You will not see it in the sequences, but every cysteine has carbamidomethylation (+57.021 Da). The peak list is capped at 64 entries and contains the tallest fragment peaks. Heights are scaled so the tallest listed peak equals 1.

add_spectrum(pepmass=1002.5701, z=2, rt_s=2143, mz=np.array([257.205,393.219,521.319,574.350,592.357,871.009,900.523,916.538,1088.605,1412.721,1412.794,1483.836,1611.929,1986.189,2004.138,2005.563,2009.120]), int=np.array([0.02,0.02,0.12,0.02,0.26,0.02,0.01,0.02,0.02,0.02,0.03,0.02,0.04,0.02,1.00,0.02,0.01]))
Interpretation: YTKKAPQVSTPTLVEVSR
Probability: 90%
Also possible: nothing close
Modifications: none; Formula: C89H150N24O28; Calculated monoisotopic mass: 2003.1051 Da; Bonds covered: 5 of 17; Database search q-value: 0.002; From protein: Albumin (ALB, P49822); Taxon: Canis lupus; Residues the ladder does not order: Y1-K3, P6-V8, S9-T10, P11-R18
Assigned peaks: b3 (393.219); b4 (521.319); b5-18 (574.350); b5 (592.357); y8 (900.523); b8 (916.538); y10 (1088.605); y13 (1412.794); y14 (1483.836); y15 (1611.929); p (2004.138)

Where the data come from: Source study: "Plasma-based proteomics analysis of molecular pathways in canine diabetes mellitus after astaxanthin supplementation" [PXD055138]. Sampled organism(s): Canis lupus familiaris. Recorded for this sample: material: blood plasma (pooled within group); health: diabetes mellitus; time: day 0; method: nano-LC C18, positive mode, Q-TOF compact, label-free. Proteins were digested with trypsin.